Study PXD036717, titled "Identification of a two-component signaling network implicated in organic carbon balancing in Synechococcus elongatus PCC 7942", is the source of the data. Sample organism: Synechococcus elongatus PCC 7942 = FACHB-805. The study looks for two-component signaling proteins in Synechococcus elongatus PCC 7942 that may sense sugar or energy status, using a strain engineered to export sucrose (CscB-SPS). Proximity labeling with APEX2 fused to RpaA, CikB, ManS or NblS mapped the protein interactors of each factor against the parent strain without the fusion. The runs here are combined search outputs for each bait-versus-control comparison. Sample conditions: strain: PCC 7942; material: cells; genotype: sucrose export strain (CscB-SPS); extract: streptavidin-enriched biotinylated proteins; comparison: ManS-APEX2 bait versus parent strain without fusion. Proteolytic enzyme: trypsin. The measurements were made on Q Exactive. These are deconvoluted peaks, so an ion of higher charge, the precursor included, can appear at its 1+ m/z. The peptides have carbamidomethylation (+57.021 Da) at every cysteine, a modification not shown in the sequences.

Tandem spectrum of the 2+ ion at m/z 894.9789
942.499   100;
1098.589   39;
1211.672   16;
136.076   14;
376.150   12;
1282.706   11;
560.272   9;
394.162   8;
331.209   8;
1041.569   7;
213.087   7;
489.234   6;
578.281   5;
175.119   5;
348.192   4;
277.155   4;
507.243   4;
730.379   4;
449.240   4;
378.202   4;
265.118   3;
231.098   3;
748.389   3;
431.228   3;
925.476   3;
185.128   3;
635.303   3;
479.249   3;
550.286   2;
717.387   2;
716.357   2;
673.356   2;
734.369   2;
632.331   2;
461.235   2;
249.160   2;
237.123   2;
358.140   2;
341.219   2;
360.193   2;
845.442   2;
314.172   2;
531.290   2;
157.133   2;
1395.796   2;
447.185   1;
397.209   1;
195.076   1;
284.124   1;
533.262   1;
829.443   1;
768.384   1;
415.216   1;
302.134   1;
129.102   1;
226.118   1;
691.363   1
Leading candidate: ETYLALGVPGASVAEGVR
Est. probability: 99%
PTMs: none
Molecular formula: C79H129N21O26
Calculated mass: 1787.9418 Da
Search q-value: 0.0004
Observed mass: 1787.943 Da
Residues whose order the peaks leave open: E1-T2, G10-A11, S12-V13, A14-E15, G16-V17
Annotation:
* 175.119 = y1
* 331.209 = y3
* 531.290 = y5
* 717.387 = y7
* 845.442 = y9
* 942.499 = y10
* 1041.569 = y11
* 1098.589 = y12
* 1211.672 = y13
* 1282.706 = y14
* 1395.796 = y15
* 231.098 = b2
* 394.162 = b3
* 507.243 = b4
* 578.281 = b5
* 691.363 = b6
* 748.389 = b7
* 925.476 = y10-NH3
* 213.087 = b2-H2O
* 376.150 = b3-H2O
* 489.234 = b4-H2O
* 560.272 = b5-H2O
* 673.356 = b6-H2O
* 730.379 = b7-H2O
* 829.443 = b8-H2O
* 479.249 = a4
* 550.286 = a5
* 157.133 = internal-LA-CO
* 185.128 = internal-LA
* 226.118 = internal-PGA
* 237.123 = internal-TY-CO
* 249.160 = internal-YL-CO
* 265.118 = internal-TY
* 277.155 = internal-YL
* 341.219 = internal-ALGV
* 348.192 = internal-YLA
* 360.193 = internal-TYL-H2O
* 378.202 = internal-TYL
* 449.240 = internal-TYLA
* 136.076 = imm. Y